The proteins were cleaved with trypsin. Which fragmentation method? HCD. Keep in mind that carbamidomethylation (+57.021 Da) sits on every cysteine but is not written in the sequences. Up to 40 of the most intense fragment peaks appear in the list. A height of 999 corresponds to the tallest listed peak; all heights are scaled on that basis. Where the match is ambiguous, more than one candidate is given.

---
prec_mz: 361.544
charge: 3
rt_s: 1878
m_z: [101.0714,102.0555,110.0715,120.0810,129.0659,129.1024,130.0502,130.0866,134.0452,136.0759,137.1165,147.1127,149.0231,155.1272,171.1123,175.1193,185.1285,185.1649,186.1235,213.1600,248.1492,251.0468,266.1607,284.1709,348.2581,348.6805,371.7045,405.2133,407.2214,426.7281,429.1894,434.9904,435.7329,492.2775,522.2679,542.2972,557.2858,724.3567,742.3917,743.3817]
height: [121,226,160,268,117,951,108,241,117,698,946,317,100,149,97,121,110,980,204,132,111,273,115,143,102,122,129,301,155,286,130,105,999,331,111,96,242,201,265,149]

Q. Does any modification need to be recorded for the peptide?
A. Nope.

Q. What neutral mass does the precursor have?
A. 1081.610 Da; that is (m/z − 1.00728) times 3.

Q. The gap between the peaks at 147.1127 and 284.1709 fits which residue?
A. Taking the difference yields 137.0582, in agreement with histidine (H), residue mass 137.0589.

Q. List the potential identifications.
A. VIGAGKSWHK, 0.99

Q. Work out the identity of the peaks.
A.
* 435.7329 = y8++
* 185.1649 = a2
* 129.1024 = y1-H2O
* 492.2775 = y9++
* 147.1127 = y1
* 426.7281 = y8-H2O++
* 742.3917 = y6
* 557.2858 = y4
* 130.0866 = y1-NH3
* 186.1235 = internal GK
* 110.0715 = Imm-H
* 407.2214 = y7++
* 284.1709 = y2
* 213.1600 = b2
* 371.7045 = y6++
* 101.0714 = internal GA-CO
* 129.0659 = internal GA
* 266.1607 = y2-H2O
* 171.1123 = internal IG

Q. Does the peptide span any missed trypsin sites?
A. 1 (after K6).